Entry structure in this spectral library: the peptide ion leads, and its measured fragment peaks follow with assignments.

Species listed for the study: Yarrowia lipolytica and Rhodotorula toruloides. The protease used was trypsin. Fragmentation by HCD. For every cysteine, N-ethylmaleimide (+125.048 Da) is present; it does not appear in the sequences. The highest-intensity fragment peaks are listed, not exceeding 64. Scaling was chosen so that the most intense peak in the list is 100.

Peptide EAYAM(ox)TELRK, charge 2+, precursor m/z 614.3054
864.45 [33] y_7
800.47 [24]
793.43 [22] y_6
646.38 [36] y_5
605.30 [100] precursor-H2O++
582.30 [46] precursor-CH4SO++
573.30 [55]
545.34 [21] y_4
514.26 [48] y_8++
416.30 [19] y_3
380.76 [16]
364.15 [25] b_3
246.75 [16]
185.16 [14]
179.27 [13]
178.32 [66]
144.46 [12]
136.08 [32] Imm-Y
130.05 [12]
124.63 [13]
124.17 [10]
Est. probability: 0.99